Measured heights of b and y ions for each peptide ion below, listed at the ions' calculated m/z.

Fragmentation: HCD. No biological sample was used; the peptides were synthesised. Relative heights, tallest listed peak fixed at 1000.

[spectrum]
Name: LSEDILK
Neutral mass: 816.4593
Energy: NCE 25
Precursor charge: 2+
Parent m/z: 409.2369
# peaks
147.113=116 y1
201.123=172 b2
260.197=67 y2
373.281=34 y3
445.193=56 b4
488.308=63 y4
617.350=371 y5
704.383=1000 y6

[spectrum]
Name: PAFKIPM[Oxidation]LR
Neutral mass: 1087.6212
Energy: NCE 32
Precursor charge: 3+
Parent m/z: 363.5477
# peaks
169.097=349 b2
175.119=172 y1
222.634=30 b4²⁺
266.649=213 y4²⁺
279.176=43 b5²⁺
288.203=132 y2
316.166=152 b3
323.191=4 y5²⁺
327.702=6 b6²⁺
387.239=49 y6²⁺
435.238=100 y3
444.261=84 b4
460.773=19 y7²⁺
496.292=17 y8²⁺
532.291=1000 y4
557.345=26 b5
645.375=262 y5
773.470=106 y6
920.539=4 y7

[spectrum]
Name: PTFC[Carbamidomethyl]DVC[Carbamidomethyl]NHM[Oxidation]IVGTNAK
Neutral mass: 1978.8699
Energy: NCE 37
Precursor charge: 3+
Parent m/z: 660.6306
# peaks
147.113=741 y1
199.108=947 b2
218.150=691 y2
332.193=458 y3
433.241=124 y4
490.262=1000 y5
566.221=394 b9²⁺
589.330=805 y6
621.234=327 b5
639.739=145 b10²⁺
702.414=574 y7
817.858=143 y14²⁺

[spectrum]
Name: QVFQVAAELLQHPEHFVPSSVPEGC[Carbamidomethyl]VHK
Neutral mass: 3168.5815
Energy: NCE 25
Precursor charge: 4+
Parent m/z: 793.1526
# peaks
147.113=26 y1
228.134=162 b2
276.134=100 y7³⁺
300.650=16 y5²⁺
375.203=78 b3
413.697=611 y7²⁺
503.261=16 b4
598.790=690 y11²⁺
600.292=80 y5
602.330=52 b5
625.656=55 b16³⁺
648.312=74 y17³⁺
648.324=74 y12²⁺
658.679=100 b17³⁺
673.367=28 b6
729.335=20 y6
731.396=53 b13²⁺
749.052=22 b20³⁺
809.402=60 y21³⁺
826.388=1000 y7
833.081=61 y22³⁺
856.760=261 y23³⁺
857.439=219 b23³⁺
864.447=48 b15²⁺
873.446=25 b8
889.783=208 y24³⁺
903.436=58 y16²⁺
932.469=132 y25³⁺
937.981=89 b16²⁺
971.965=24 y17²⁺
981.492=318 y26³⁺
986.531=29 b9
987.515=416 b17²⁺
1012.488=58 y9
1099.520=24 y10
1172.608=57 b21²⁺
1196.573=317 y11
1284.637=23 y23²⁺

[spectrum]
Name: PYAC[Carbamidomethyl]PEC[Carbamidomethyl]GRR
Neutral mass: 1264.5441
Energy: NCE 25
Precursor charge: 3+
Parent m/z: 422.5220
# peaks
175.119=21 y1
261.123=79 b2
274.640=38 y4²⁺
332.160=21 b3
387.687=84 y6²⁺
388.242=4 y3
467.703=116 y7²⁺
492.191=22 b4
503.221=923 y8²⁺
546.224=3 b9²⁺
548.272=12 y4
584.753=1000 y9²⁺
718.286=7 b6
774.368=13 y6

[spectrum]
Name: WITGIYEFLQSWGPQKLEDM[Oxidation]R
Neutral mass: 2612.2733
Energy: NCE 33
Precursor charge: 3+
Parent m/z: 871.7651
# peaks
175.119=230 y1
300.171=770 b2
322.154=1000 y2
401.218=174 b3
437.181=212 y3
458.240=268 b4
516.761=84 y8²⁺
545.271=125 y9²⁺
566.224=150 y4
571.324=111 b5
638.311=103 y10²⁺
679.308=216 y5
681.827=161 y11²⁺
734.387=65 b6
745.856=140 y12²⁺
802.398=181 y13²⁺
807.403=106 y6
863.430=107 b7
875.933=336 y14²⁺
940.454=277 y15²⁺
1021.986=707 y16²⁺
1032.514=262 y8
1078.528=155 y17²⁺
1089.536=505 y9
1107.038=374 y18²⁺
1157.562=912 y19²⁺
1214.104=88 y20²⁺
1275.615=233 y10
1362.647=378 y11
1490.706=174 y12

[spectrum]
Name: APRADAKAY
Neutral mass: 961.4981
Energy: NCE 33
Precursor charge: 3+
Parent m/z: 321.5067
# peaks
169.097=26 b2
182.081=1000 y1
253.118=318 y2
256.135=36 b5²⁺
325.198=74 b3
355.701=566 b7²⁺
381.213=62 y3
397.711=67 y7²⁺
446.238=113 y8²⁺
452.250=42 y4
511.262=875 b5
567.277=29 y5
582.299=36 b6
710.394=100 b7

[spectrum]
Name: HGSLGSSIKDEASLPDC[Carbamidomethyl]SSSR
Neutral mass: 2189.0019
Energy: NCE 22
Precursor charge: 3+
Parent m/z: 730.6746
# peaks
195.088=31 b2
395.204=49 b4
404.666=219 y7²⁺
491.751=46 b10²⁺
556.273=121 b11²⁺
591.791=117 b12²⁺
596.246=53 y5
626.289=33 b7
635.307=132 b13²⁺
691.849=990 b14²⁺
726.325=52 y13²⁺
739.373=219 b8
740.376=45 b15²⁺
797.889=107 b16²⁺
808.325=1000 y7
898.410=43 y17²⁺
998.468=181 y19²⁺
1008.441=184 y9
1008.452=184 b20²⁺
1026.979=273 y20²⁺
1323.548=44 y12
1382.691=59 b14